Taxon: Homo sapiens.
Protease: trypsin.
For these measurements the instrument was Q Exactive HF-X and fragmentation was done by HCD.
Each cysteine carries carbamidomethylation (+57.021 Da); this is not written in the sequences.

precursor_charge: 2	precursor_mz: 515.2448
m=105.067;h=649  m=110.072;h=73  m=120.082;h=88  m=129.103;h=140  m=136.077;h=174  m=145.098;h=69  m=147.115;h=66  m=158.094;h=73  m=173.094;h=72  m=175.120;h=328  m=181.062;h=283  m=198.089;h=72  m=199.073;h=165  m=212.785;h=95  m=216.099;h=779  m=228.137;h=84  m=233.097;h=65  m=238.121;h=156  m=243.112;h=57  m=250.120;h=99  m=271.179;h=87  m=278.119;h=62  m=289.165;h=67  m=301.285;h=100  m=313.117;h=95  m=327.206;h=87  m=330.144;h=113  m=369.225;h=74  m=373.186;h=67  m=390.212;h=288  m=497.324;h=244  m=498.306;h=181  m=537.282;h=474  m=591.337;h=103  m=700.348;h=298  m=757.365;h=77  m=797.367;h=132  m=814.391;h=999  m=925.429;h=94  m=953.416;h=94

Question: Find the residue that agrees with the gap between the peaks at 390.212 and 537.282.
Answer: The distance between the peaks is 147.070, which fits the residue mass of phenylalanine (F), 147.068.

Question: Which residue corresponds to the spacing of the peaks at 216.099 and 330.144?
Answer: The residue matching the gap of 114.045 is asparagine (N), residue mass 114.043.

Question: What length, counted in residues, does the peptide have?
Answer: 8 residues long.

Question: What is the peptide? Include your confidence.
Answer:
  SQNYFTNR, probability 99%

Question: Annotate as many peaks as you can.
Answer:
- 814.391: y6
- 216.099: b2
- 537.282: y4
- 175.120: y1
- 700.348: y5
- 390.212: y3
- 136.077: imm(Y)
- 199.073: b2-17
- 797.367: y6-17
- 330.144: b3
- 313.117: b3-17
- 925.429: y7-17
- 120.082: imm(F)
- 158.094: y1-17
- 198.089: b2-18
- 289.165: y2
- 373.186: y3-17
- 243.112: int QN